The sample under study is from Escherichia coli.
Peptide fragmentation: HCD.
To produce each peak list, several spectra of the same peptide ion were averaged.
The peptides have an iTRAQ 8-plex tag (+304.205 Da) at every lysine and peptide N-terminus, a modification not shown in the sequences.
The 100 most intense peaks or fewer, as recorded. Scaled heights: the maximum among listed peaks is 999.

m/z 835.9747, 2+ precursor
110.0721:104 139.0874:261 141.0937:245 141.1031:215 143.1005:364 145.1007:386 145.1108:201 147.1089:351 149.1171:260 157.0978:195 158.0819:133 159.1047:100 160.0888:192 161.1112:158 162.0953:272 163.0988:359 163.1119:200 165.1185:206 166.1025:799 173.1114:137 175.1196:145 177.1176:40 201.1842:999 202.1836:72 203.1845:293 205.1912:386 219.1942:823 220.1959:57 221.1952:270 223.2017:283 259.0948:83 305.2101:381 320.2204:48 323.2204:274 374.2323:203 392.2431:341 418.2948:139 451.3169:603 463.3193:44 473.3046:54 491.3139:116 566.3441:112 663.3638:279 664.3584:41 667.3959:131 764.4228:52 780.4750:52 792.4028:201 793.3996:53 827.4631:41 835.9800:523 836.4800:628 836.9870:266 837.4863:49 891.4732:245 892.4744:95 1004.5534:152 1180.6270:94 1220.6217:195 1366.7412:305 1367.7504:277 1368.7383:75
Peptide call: SVGDEVITDK
Confidence: confident, 99%
Modifications: only the fixed ones; Chemical formula: C58[13C]14H123N17[15N]2O25; Calculated monoisotopic mass: 1669.9348 Da; Explained intensity: 32%; Backbone bonds with an ion: 8 of 9; Protein: Thymidylate kinase (tmk, P0A720); Protein positions: 59-68; Species: Escherichia coli
Assignments: 305.21: intact tag, 392.24: b1, 451.32: y1, 463.32: a2, 473.30: b2-H2O, 491.31: b2, 566.34: y2, 663.36: b4, 664.36: b4 13C, 667.40: y3, 780.48: y4, 792.40: b5, 793.40: b5 13C, 827.46: parent-NH3++, 835.98: parent++, 836.48: parent++ 13C, 836.99: parent++ 13C2, 837.49: parent++ 13C3, 891.47: b6, 892.47: b6 13C, 1004.55: b7, 1180.63: y8, 1220.62: b9